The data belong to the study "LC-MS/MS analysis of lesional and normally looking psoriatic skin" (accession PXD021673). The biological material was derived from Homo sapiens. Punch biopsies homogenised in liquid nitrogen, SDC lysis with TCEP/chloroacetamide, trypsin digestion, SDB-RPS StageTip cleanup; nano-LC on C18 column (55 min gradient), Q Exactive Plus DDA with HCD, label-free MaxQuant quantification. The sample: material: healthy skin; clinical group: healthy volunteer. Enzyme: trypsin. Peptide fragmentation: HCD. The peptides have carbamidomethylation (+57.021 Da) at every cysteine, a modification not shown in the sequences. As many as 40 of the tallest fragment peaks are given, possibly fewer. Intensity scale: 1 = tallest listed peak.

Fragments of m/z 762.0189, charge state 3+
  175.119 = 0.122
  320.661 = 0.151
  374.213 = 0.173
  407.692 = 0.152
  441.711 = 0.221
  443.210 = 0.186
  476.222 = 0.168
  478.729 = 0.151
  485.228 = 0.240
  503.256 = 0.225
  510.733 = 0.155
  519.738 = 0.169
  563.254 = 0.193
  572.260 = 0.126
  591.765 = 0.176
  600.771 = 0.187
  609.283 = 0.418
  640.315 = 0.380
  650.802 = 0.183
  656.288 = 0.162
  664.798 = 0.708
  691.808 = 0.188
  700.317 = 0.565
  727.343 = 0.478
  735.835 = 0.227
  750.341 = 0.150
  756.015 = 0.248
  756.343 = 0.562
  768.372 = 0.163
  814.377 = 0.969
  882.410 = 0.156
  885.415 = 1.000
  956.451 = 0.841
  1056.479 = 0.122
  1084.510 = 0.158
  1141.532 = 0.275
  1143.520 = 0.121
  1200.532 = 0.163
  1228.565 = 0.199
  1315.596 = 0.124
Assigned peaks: 175.119: y1 +R; 374.213: y3 +QA; 503.256: y4 +E; 727.343: y6 +SH; 814.377: y7 +S; 407.692: y7++; 885.415: y8 +A; 443.210: y8++; 956.451: y9 +A; 478.729: y9++; 1084.510: y10 +Q; 1141.532: y11 +G; 1228.565: y12 +S; 1315.596: y13 +S; 640.315: b6; 320.661: b6++; 768.372: b7 +Q; 882.410: b8 +N; 441.711: b8++; 485.228: b9++ +S; 1056.479: b10 +S; 1143.520: b11 +S; 572.260: b11++; 1200.532: b12 +G; 600.771: b12++; 664.798: b13++ +Q; 700.317: b14++ +A; 735.835: b15++ +A; 476.222: b9-H2O++; 519.738: b10-H2O++; 563.254: b11-H2O++; 591.765: b12-H2O++; 656.288: b13-NH3++; 691.808: b14-NH3++; 756.015: parent-H2O+++; 756.343: parent-NH3+++
Possible sequences:
1. SGTRHTQNSSSGQAASSHEQAR	99%
Chemical formula: C87H142N36O37; Calculated monoisotopic mass: 2283.0337 Da; Precursor mass error: +0.5 ppm; Intensity explained: 92%; Bond coverage: 14 of 21; From protein: Filaggrin (FLG, P20930); Taxon: Homo sapiens; Precursor neutral mass: 2283.035 Da; Order not fixed by the main ion series: S1-T6, S17-H18, Q20-A21